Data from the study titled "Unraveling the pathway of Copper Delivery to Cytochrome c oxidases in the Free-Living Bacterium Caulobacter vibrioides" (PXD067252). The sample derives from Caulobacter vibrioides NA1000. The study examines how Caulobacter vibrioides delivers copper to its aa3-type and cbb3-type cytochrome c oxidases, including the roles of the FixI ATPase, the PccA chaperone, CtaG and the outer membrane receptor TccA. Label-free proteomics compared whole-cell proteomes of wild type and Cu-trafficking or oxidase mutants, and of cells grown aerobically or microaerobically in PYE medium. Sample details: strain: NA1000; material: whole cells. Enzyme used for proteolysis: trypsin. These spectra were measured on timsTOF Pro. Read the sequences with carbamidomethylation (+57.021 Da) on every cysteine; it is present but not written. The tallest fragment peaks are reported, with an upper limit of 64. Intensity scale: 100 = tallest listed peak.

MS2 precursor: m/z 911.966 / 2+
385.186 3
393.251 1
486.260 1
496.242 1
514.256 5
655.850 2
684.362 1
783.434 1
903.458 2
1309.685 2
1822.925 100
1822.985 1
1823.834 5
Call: PTSVEPGDKEVSGFVFK
Confidence: highly likely, 90%
Modified residues: none; Chemical formula: C83H127N19O27; Explained intensity: 91%; Backbone bonds with an ion: 4 of 16; Species: Caulobacter vibrioides; Cleavage: one end was not made by the enzyme; Order not shown by the fragments: P1-E5, P6-E10, S12-F14, V15-K17
Explained peaks: 1822.925 (precursor) | 514.256 (b5) | 1309.685 (y12) | 903.458 (precursor-17^2) | 393.251 (y3) | 486.260 (a5) | 496.242 (b5-18) | 684.362 (y6) | 783.434 (y7)